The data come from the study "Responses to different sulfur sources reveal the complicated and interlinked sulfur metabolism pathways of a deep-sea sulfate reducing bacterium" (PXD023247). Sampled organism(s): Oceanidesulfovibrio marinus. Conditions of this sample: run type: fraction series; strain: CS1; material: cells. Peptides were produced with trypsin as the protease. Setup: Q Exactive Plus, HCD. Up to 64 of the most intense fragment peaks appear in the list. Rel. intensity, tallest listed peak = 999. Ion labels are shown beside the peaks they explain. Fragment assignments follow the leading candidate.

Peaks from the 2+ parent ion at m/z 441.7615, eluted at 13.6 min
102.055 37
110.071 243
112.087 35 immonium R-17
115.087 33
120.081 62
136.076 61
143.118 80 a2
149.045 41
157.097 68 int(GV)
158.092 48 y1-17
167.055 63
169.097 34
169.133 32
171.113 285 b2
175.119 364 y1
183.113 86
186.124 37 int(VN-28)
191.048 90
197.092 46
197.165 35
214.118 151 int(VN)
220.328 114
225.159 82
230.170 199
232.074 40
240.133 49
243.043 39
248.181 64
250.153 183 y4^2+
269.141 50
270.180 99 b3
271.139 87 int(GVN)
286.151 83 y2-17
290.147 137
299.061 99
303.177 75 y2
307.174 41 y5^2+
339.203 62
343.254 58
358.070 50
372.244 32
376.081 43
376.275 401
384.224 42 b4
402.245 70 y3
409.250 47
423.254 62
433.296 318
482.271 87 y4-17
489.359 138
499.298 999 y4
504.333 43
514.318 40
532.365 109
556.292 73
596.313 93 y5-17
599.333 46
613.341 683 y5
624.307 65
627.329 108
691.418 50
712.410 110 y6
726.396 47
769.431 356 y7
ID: LGVNPVQR
Conf.: 99%
Mods: none; Precursor error: +0.2 ppm; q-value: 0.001; Residues the ladder does not order: none